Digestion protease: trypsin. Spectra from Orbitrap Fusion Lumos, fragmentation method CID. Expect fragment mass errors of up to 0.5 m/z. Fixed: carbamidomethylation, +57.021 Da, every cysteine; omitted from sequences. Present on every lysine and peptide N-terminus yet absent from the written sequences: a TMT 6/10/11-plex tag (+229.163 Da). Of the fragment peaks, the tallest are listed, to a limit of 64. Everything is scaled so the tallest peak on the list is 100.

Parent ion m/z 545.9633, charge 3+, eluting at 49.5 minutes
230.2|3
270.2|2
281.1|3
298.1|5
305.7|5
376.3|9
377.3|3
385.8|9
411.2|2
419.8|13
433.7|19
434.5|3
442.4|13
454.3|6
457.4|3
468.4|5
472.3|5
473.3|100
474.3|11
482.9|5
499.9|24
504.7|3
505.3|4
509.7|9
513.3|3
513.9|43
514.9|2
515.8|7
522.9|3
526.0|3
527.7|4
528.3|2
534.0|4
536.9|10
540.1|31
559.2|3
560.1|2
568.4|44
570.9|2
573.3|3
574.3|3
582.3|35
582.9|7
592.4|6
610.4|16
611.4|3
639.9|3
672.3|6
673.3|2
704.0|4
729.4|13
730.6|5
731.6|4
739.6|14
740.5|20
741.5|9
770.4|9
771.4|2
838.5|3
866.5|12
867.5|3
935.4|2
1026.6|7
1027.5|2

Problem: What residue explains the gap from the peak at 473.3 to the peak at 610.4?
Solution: Gap: 137.1 | Match: histidine (H) | Residue mass: 137.1

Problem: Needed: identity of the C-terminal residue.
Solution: K = lysine.

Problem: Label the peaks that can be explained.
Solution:
* 305.7 = y3++
* 376.3 = y1
* 377.3 = y1 13C
* 385.8 = y4++
* 433.7 = b7++
* 454.3 = y5++
* 457.4 = b3
* 473.3 = y2
* 474.3 = y2 13C
* 482.9 = y6++
* 513.9 = b8++
* 540.1 = prec-H2O+++
* 582.3 = b9++
* 592.4 = y3-H2O
* 610.4 = y3
* 611.4 = y3 13C
* 639.9 = y9++
* 672.3 = b5
* 673.3 = b5 13C
* 729.4 = b6
* 730.6 = b6 13C
* 770.4 = y4
* 771.4 = y4 13C
* 866.5 = b7
* 867.5 = b7 13C
* 1026.6 = b8
* 1027.5 = b8 13C

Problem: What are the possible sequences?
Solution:
* GAVSQGHCHPK | 99%

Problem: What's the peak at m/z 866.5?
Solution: It is b7 at m/z 866.5: the first 7 residues (GAVSQGH), charge 1+.

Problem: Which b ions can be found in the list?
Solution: b3, b5, b6, b7, b8 and b9.

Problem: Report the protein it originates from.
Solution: Ornithine aminotransferase, mitochondrial (Oat, P04182), residues 86 to 96.